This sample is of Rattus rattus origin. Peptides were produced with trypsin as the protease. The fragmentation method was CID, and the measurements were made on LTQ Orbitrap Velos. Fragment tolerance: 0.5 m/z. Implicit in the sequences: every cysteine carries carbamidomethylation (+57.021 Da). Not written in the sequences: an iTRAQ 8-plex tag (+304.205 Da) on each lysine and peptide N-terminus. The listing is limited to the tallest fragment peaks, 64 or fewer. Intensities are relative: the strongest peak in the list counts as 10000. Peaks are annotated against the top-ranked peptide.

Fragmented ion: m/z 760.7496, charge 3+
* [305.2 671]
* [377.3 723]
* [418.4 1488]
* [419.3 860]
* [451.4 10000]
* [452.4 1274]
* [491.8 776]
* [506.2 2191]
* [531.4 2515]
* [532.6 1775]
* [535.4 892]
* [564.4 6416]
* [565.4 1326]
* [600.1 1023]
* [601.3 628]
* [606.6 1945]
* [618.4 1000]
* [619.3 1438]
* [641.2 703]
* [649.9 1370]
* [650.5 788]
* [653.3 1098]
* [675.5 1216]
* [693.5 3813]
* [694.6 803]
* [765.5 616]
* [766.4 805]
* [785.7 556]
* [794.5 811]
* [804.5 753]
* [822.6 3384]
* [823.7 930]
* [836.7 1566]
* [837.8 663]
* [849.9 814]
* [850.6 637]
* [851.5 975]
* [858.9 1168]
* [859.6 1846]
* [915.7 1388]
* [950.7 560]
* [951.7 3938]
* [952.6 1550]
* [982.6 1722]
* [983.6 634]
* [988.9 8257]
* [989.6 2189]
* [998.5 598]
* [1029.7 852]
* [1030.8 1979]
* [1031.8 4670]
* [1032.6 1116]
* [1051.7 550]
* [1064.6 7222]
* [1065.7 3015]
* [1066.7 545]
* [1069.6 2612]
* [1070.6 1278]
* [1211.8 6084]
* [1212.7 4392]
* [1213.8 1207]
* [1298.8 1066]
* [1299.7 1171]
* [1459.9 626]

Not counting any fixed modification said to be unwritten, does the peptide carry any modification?
No, there is none to report.

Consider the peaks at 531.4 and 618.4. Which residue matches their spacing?
The step is 87.0; serine (S) has residue mass 87.0 and matches it.

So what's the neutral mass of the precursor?
The neutral mass is 2279.227 Da, from (m/z − 1.00728) × 3.

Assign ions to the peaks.
y(1)+	451.4
y(2)+	564.4
y(3)+	693.5
y(4)+	822.6
y(5)+	982.6
y(5)++	491.8
y(6)+	1069.6
y(6)++	535.4
b(1)+	418.4
b(2)+	531.4
b(3)+	618.4
b(4)+	765.5
b(5)+	836.7
b(6)+	951.7
b(7)+	1064.6
b(8)+	1211.8
b(8)++	606.6
b(9)+	1298.8
b(9)++	649.9
b(11)++	794.5
b(12)++	858.9
b(13)++	915.7
y(3)-H2O+	675.5
y(4)-H2O+	804.5
y(6)-H2O+	1051.7
b(9)-H2O++	641.2
b(11)-H2O++	785.7
y(1)+ isotope	452.4
y(2)+ isotope	565.4
y(3)+ isotope	694.6
y(4)+ isotope	823.7
b(5)+ isotope	837.8
b(6)+ isotope	952.6
y(5)+ isotope	983.6
b(7)+ isotope	1065.7
y(6)+ isotope	1070.6
b(8)+ isotope	1212.7

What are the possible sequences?
LLSFADLFSCEELK (high)

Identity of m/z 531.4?
The identity of the m/z 531.4 peak is b(2)+: the first 2 residues (LL), charge 1+.

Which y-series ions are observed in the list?
y1, y2, y3, y4, y5 and y6.

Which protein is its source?
Kelch repeat and BTB (POZ) domain containing 2 (Predicted), isoform CRA_a (Kbtbd2, A6K117, Rattus norvegicus), residues 136 to 149.